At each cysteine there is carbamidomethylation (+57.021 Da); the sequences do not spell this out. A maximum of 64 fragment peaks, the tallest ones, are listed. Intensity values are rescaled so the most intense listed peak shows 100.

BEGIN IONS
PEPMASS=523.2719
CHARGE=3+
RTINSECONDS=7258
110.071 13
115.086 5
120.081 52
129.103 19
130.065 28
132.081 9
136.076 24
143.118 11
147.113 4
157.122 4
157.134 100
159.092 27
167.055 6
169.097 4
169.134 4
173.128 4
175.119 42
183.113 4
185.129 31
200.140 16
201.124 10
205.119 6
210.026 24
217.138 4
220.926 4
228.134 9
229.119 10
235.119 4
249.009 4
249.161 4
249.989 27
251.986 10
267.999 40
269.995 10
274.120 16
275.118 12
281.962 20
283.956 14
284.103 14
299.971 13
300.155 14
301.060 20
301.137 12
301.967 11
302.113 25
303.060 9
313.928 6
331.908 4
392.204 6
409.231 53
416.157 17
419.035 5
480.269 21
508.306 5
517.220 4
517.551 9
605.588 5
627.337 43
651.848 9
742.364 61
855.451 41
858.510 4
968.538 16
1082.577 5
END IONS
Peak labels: 110.071: Imm-H, 120.081: Imm-F, 157.134: a2, 159.092: Imm-W, 169.097: int. AP, 175.119: y1, 185.129: b2, 200.140: int. NL-CO, 201.124: int. LD-CO, 205.119: y3++, 228.134: int. NL, 229.119: int. LD, 235.119: int. PH, 274.120: int. DW-CO, 300.155: b3, 302.113: int. DW, 392.204: y3-NH3, 409.231: y3, 416.157: int. DWN, 480.269: y4, 627.337: y5, 742.364: y6, 855.451: y7, 968.538: y8, 1082.577: y9
Suggested sequence: ALDWNLLDFAPHR
Estimated confidence: confident, 99%
PTMs: none | Elemental formula: C73H106N20O19 | Calculated monoisotopic mass: 1566.7943 Da | Matched intensity: 60% | Bonds covered: 10 of 12 | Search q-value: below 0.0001

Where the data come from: Proteins were proteolysed with trypsin. Mass spectrometer used: Q Exactive.